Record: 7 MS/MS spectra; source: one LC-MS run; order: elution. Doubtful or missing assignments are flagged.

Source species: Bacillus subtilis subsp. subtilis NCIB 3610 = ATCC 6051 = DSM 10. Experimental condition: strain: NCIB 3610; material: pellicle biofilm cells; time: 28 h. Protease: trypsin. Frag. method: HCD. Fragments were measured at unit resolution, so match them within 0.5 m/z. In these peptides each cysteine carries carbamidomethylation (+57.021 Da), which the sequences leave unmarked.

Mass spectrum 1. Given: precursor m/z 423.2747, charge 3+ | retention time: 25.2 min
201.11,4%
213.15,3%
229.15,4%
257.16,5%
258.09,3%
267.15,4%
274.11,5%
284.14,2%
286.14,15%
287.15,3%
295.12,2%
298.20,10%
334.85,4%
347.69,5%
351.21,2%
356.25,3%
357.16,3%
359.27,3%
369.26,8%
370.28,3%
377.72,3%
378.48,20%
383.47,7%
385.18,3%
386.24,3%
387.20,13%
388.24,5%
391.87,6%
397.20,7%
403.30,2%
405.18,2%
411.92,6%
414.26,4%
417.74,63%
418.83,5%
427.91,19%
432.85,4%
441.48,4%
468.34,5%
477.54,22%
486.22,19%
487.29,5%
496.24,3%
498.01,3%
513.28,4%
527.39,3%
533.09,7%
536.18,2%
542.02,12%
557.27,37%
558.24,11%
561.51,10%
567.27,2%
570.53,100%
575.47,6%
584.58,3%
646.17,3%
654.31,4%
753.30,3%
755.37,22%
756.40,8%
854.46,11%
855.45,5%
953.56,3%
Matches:
1. KGEVVK(but)AVIVR [0.90]
Calculated mass: 1266.8024 Da
Assigned peaks:
201.11,4% unassigned
213.15,3% unassigned
229.15,4% unassigned
257.16,5% unassigned
258.09,3% unassigned
267.15,4% unassigned
274.11,5% y(2)
284.14,2% unassigned
286.14,15% unassigned
287.15,3% unassigned
295.12,2% unassigned
298.20,10% unassigned
334.85,4% unassigned
347.69,5% unassigned
351.21,2% unassigned
356.25,3% unassigned
357.16,3% unassigned
359.27,3% unassigned
369.26,8% unassigned
370.28,3% unassigned
377.72,3% unassigned
378.48,20% y(6)++
383.47,7% unassigned
385.18,3% unassigned
386.24,3% unassigned
387.20,13% y(3)
388.24,5% unassigned
391.87,6% unassigned
397.20,7% unassigned
403.30,2% unassigned
405.18,2% unassigned
411.92,6% unassigned
414.26,4% b(4)
417.74,63% unassigned
418.83,5% unassigned
427.91,19% y(7)++
432.85,4% unassigned
441.48,4% unassigned
468.34,5% unassigned
477.54,22% y(8)++
486.22,19% y(4)
487.29,5% y(4) 13C
496.24,3% unassigned
498.01,3% unassigned
513.28,4% b(5)
527.39,3% unassigned
533.09,7% unassigned
536.18,2% unassigned
542.02,12% y(9)++
557.27,37% y(5)
558.24,11% y(5) 13C
561.51,10% y(10)-H2O++
567.27,2% unassigned
570.53,100% y(10)++
575.47,6% unassigned
584.58,3% unassigned
646.17,3% unassigned
654.31,4% unassigned
753.30,3% unassigned
755.37,22% y(6)
756.40,8% y(6) 13C
854.46,11% y(7)
855.45,5% y(7) 13C
953.56,3% y(8)

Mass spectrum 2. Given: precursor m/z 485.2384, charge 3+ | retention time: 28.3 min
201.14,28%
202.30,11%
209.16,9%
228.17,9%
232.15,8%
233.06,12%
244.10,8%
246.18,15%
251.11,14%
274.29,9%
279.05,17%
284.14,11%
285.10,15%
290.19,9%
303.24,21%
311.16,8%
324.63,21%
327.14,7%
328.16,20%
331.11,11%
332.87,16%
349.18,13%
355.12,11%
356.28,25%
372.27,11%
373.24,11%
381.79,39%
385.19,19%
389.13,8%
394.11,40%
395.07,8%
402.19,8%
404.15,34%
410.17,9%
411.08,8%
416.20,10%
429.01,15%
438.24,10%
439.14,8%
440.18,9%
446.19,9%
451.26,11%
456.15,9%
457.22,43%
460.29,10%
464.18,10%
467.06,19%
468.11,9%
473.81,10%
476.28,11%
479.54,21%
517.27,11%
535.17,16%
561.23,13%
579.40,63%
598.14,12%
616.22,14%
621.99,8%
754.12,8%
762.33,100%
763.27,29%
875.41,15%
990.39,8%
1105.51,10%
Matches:
1. GKYDDIGT(-h2o)SMTGVK [0.80]
2. GKYDDIGTS(-h2o)MTGVK [0.05]
The fragments leave the site open.
Assigned peaks for the leading candidate:
201.14,28% unassigned
202.30,11% unassigned
209.16,9% unassigned
228.17,9% y(2)-H2O
232.15,8% unassigned
233.06,12% unassigned
244.10,8% unassigned
246.18,15% y(2)
251.11,14% unassigned
274.29,9% unassigned
279.05,17% unassigned
284.14,11% unassigned
285.10,15% y(3)-H2O
290.19,9% b(5)++
303.24,21% y(3)
311.16,8% unassigned
324.63,21% unassigned
327.14,7% unassigned
328.16,20% unassigned
331.11,11% b(3)-H2O
332.87,16% unassigned
349.18,13% b(3)
355.12,11% unassigned
356.28,25% unassigned
372.27,11% unassigned
373.24,11% unassigned
381.79,39% y(8)++
385.19,19% unassigned
389.13,8% unassigned
394.11,40% unassigned
395.07,8% unassigned
402.19,8% unassigned
404.15,34% y(4)
410.17,9% unassigned
411.08,8% unassigned
416.20,10% unassigned
429.01,15% unassigned
438.24,10% y(9)++
439.14,8% unassigned
440.18,9% unassigned
446.19,9% b(4)-H2O
451.26,11% unassigned
456.15,9% unassigned
457.22,43% unassigned
460.29,10% b(9)++
464.18,10% b(4)
467.06,19% unassigned
468.11,9% unassigned
473.81,10% unassigned
476.28,11% unassigned
479.54,21% parent-H2O+++
517.27,11% unassigned
535.17,16% y(5)
561.23,13% b(5)-H2O
579.40,63% b(5)
598.14,12% unassigned
616.22,14% unassigned
621.99,8% unassigned
754.12,8% unassigned
762.33,100% y(8)
763.27,29% y(8) 13C
875.41,15% y(9)
990.39,8% y(10)
1105.51,10% y(11)

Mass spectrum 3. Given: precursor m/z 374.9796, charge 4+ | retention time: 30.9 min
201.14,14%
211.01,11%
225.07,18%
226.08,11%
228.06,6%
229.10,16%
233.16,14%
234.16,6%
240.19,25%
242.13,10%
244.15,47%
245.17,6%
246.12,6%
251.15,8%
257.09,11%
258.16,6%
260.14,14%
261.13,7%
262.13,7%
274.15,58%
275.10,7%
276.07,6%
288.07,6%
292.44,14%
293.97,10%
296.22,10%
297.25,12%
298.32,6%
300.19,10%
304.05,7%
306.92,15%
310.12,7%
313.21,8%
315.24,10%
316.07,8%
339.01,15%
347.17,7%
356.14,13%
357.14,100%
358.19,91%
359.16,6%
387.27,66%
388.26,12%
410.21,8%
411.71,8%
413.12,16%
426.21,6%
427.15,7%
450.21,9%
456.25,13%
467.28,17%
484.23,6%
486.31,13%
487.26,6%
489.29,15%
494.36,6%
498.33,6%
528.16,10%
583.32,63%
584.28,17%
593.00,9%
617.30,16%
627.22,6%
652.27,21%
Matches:
1. KLANT(-h2o)FEKPVLVR [0.45]
2. KLANTFE(-h2o)KPVLVR [0.45]
The fragments leave the site open.
Assigned peaks for the leading candidate:
201.14,14% unassigned
211.01,11% unassigned
225.07,18% unassigned
226.08,11% unassigned
228.06,6% unassigned
229.10,16% unassigned
233.16,14% unassigned
234.16,6% unassigned
240.19,25% unassigned
242.13,10% b(2)
244.15,47% unassigned
245.17,6% unassigned
246.12,6% unassigned
251.15,8% unassigned
257.09,11% y(2)-NH3
258.16,6% unassigned
260.14,14% unassigned
261.13,7% unassigned
262.13,7% unassigned
274.15,58% y(2)
275.10,7% unassigned
276.07,6% unassigned
288.07,6% unassigned
292.44,14% unassigned
293.97,10% unassigned
296.22,10% b(3)-NH3
297.25,12% unassigned
298.32,6% unassigned
300.19,10% unassigned
304.05,7% unassigned
306.92,15% unassigned
310.12,7% unassigned
313.21,8% b(3)
315.24,10% unassigned
316.07,8% unassigned
339.01,15% unassigned
347.17,7% unassigned
356.14,13% y(6)++
357.14,100% unassigned
358.19,91% unassigned
359.16,6% unassigned
387.27,66% y(3)
388.26,12% y(3) 13C
410.21,8% b(4)-NH3
411.71,8% unassigned
413.12,16% unassigned
426.21,6% unassigned
427.15,7% b(4)
450.21,9% unassigned
456.25,13% unassigned
467.28,17% unassigned
484.23,6% unassigned
486.31,13% y(4)
487.26,6% y(4) 13C
489.29,15% unassigned
494.36,6% y(8)++
498.33,6% unassigned
528.16,10% unassigned
583.32,63% y(5)
584.28,17% y(5) 13C
593.00,9% y(10)++
617.30,16% unassigned
627.22,6% unassigned
652.27,21% unassigned

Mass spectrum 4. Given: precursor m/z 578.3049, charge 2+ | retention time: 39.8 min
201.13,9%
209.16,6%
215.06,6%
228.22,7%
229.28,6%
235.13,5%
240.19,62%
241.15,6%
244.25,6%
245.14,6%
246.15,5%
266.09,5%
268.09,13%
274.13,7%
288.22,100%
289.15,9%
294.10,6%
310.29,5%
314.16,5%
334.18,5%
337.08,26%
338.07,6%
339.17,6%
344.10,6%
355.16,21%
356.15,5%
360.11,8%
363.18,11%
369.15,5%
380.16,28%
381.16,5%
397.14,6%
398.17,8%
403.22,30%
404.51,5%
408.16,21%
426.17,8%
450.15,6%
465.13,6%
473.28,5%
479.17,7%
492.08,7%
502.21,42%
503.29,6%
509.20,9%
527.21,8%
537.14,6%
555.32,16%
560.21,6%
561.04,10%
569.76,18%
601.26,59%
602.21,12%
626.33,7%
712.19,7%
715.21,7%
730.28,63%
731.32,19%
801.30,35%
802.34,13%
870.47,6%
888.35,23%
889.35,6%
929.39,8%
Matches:
1. D(-h2o)GISAEVVDLR [0.75]
2. DGIS(-h2o)AEVVDLR [0.05]
The fragments leave the site open.
Assigned peaks for the leading candidate:
201.13,9% unassigned
209.16,6% unassigned
215.06,6% unassigned
228.22,7% unassigned
229.28,6% unassigned
235.13,5% unassigned
240.19,62% a(3)
241.15,6% unassigned
244.25,6% unassigned
245.14,6% unassigned
246.15,5% unassigned
266.09,5% unassigned
268.09,13% b(3)
274.13,7% unassigned
288.22,100% y(2)
289.15,9% unassigned
294.10,6% unassigned
310.29,5% unassigned
314.16,5% unassigned
334.18,5% unassigned
337.08,26% b(4)-H2O
338.07,6% unassigned
339.17,6% unassigned
344.10,6% unassigned
355.16,21% b(4)
356.15,5% b(4) 13C
360.11,8% unassigned
363.18,11% unassigned
369.15,5% unassigned
380.16,28% unassigned
381.16,5% unassigned
397.14,6% unassigned
398.17,8% a(5)
403.22,30% y(3)
404.51,5% unassigned
408.16,21% b(5)-H2O
426.17,8% b(5)
450.15,6% unassigned
465.13,6% unassigned
473.28,5% unassigned
479.17,7% unassigned
492.08,7% unassigned
502.21,42% y(4)
503.29,6% y(4) 13C
509.20,9% unassigned
527.21,8% a(6)
537.14,6% b(6)-H2O
555.32,16% b(6)
560.21,6% unassigned
561.04,10% unassigned
569.76,18% unassigned
601.26,59% y(5)
602.21,12% y(5) 13C
626.33,7% unassigned
712.19,7% unassigned
715.21,7% unassigned
730.28,63% y(6)
731.32,19% y(6) 13C
801.30,35% y(7)
802.34,13% y(7) 13C
870.47,6% y(8)-H2O
888.35,23% y(8)
889.35,6% y(8) 13C
929.39,8% unassigned

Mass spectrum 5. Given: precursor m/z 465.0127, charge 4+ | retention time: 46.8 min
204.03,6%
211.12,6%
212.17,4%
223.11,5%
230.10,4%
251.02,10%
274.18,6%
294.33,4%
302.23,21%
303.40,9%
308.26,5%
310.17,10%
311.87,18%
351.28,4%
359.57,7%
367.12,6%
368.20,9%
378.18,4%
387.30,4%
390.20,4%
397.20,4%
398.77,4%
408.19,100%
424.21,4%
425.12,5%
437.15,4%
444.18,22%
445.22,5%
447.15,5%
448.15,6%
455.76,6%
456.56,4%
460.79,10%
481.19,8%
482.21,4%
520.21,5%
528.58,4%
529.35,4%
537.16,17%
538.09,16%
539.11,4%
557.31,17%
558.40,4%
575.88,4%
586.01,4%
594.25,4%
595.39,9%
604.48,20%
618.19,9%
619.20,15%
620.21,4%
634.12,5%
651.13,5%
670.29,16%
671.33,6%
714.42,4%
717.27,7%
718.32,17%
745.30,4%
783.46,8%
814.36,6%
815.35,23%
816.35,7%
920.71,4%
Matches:
1. LGHNN(deam)IGTEHILLGLVR [0.65]
2. LGHN(deam)NIGTEHILLGLVR [0.30]
The fragments leave the site open.
Assigned peaks for the leading candidate:
204.03,6% unassigned
211.12,6% unassigned
212.17,4% unassigned
223.11,5% unassigned
230.10,4% unassigned
251.02,10% unassigned
274.18,6% y(2)
294.33,4% unassigned
302.23,21% unassigned
303.40,9% unassigned
308.26,5% unassigned
310.17,10% unassigned
311.87,18% unassigned
351.28,4% unassigned
359.57,7% unassigned
367.12,6% unassigned
368.20,9% unassigned
378.18,4% unassigned
387.30,4% y(3)
390.20,4% unassigned
397.20,4% unassigned
398.77,4% unassigned
408.19,100% unassigned
424.21,4% unassigned
425.12,5% unassigned
437.15,4% unassigned
444.18,22% y(4)
445.22,5% y(4) 13C
447.15,5% unassigned
448.15,6% unassigned
455.76,6% unassigned
456.56,4% unassigned
460.79,10% unassigned
481.19,8% unassigned
482.21,4% unassigned
520.21,5% unassigned
528.58,4% unassigned
529.35,4% unassigned
537.16,17% b(5)
538.09,16% unassigned
539.11,4% unassigned
557.31,17% y(5)
558.40,4% y(5) 13C
575.88,4% unassigned
586.01,4% unassigned
594.25,4% b(11)++
595.39,9% y(11)-H2O++
604.48,20% y(11)++
618.19,9% unassigned
619.20,15% unassigned
620.21,4% unassigned
634.12,5% unassigned
651.13,5% unassigned
670.29,16% y(6)
671.33,6% y(6) 13C
714.42,4% unassigned
717.27,7% unassigned
718.32,17% y(13)++
745.30,4% unassigned
783.46,8% y(7)
814.36,6% unassigned
815.35,23% unassigned
816.35,7% unassigned
920.71,4% unassigned

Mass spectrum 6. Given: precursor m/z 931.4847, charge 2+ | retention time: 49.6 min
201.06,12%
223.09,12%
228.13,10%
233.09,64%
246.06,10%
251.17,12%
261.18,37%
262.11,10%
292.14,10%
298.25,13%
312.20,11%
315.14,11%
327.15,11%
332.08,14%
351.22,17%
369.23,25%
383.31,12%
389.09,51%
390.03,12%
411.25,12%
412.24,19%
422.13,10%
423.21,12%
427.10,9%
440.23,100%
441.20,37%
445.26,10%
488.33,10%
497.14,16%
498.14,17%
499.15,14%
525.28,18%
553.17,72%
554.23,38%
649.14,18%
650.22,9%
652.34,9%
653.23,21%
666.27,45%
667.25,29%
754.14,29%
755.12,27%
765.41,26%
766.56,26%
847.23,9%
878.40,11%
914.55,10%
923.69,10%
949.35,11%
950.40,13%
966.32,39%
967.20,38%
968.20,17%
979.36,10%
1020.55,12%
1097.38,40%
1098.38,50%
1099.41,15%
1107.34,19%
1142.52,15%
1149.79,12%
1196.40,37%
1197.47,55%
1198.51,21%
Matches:
1. GLK(but)AILVMPDTMSMER [0.90]
Calculated mass: 1860.9511 Da
Assigned peaks:
201.06,12% unassigned
223.09,12% unassigned
228.13,10% unassigned
233.09,64% unassigned
246.06,10% unassigned
251.17,12% unassigned
261.18,37% unassigned
262.11,10% unassigned
292.14,10% unassigned
298.25,13% unassigned
312.20,11% unassigned
315.14,11% unassigned
327.15,11% unassigned
332.08,14% unassigned
351.22,17% b(3)-H2O
369.23,25% b(3)
383.31,12% unassigned
389.09,51% unassigned
390.03,12% unassigned
411.25,12% unassigned
412.24,19% a(4)
422.13,10% b(4)-H2O
423.21,12% b(4)-NH3
427.10,9% unassigned
440.23,100% b(4)
441.20,37% b(4) 13C
445.26,10% unassigned
488.33,10% unassigned
497.14,16% unassigned
498.14,17% unassigned
499.15,14% unassigned
525.28,18% a(5)
553.17,72% b(5)
554.23,38% unassigned
649.14,18% unassigned
650.22,9% unassigned
652.34,9% unassigned
653.23,21% y(5)
666.27,45% b(6)
667.25,29% unassigned
754.14,29% y(6)
755.12,27% unassigned
765.41,26% b(7)
766.56,26% unassigned
847.23,9% unassigned
878.40,11% b(8)-H2O
914.55,10% unassigned
923.69,10% unassigned
949.35,11% unassigned
950.40,13% unassigned
966.32,39% y(8)
967.20,38% unassigned
968.20,17% unassigned
979.36,10% unassigned
1020.55,12% unassigned
1097.38,40% y(9)
1098.38,50% unassigned
1099.41,15% unassigned
1107.34,19% unassigned
1142.52,15% unassigned
1149.79,12% unassigned
1196.40,37% y(10)
1197.47,55% unassigned
1198.51,21% unassigned

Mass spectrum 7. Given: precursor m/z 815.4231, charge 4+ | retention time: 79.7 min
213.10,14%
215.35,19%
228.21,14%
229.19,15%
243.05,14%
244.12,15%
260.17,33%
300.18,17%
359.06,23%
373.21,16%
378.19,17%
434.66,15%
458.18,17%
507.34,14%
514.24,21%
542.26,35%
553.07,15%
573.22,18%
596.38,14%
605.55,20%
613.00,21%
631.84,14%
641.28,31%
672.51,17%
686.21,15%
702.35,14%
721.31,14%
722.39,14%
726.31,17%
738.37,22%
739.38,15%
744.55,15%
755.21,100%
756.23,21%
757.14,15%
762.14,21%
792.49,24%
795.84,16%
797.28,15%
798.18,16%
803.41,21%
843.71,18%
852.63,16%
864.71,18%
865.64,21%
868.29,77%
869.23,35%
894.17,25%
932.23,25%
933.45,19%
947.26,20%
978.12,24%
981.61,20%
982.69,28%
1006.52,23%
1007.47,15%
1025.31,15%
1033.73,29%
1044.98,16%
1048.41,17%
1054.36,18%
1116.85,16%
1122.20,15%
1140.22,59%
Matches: no peptide assigned